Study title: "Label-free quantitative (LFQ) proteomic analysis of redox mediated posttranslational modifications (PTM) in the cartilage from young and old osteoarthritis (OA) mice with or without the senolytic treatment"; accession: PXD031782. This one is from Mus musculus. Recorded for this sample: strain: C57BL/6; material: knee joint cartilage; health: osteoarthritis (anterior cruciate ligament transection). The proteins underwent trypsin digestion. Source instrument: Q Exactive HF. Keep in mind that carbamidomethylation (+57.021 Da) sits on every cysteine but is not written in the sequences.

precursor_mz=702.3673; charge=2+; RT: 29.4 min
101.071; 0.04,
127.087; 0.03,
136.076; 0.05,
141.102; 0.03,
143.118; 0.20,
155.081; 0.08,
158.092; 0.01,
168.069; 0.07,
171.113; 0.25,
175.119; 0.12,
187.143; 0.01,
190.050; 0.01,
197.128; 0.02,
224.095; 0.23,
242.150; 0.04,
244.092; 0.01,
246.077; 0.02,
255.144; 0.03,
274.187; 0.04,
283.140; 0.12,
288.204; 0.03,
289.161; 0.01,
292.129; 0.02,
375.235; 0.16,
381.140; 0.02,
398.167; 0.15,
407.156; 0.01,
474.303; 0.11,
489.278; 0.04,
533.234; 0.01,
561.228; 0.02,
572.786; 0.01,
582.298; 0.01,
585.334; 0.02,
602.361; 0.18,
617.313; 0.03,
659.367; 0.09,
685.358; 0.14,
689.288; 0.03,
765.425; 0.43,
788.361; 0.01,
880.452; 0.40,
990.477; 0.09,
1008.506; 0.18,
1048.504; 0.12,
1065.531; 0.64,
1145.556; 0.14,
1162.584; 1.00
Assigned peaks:
y(1) +R 175.119
y(2) +V 274.187
y(3) +T 375.235
y(4) +V 474.303
y(5) +Q 602.361
y(6) +Y 765.425
y(7) +D 880.452
y(8) +Q 1008.506
y(9) +G 1065.531
y(10) +P 1162.584
y(11)^2 +A 617.313
b(2) +GL 171.113
b(3) +A 242.150
y(1)-NH3 158.092
y(5)-NH3 585.334
y(9)-NH3 1048.504
y(10)-NH3 1145.556
y(10)-H2O^2 572.786
a(2) 143.118
PG-CO internal 127.087
PG internal 155.081
QD internal 244.092
PGQ internal 283.140
YQ internal 292.129
PGQD internal 398.167
QDY internal 407.156
PGQDY internal 561.228
PGQDYQ internal 689.288
imm Q 101.071
imm Y 136.076
Top candidate: GLAPGQDYQVTVR 0.99
PTMs: none; Formula: C61H98N18O20; Calculated monoisotopic mass: 1402.7205 Da; Share of listed intensity explained: 84%; Bond coverage: 11 of 12; Residues the ladder does not order: G1-L2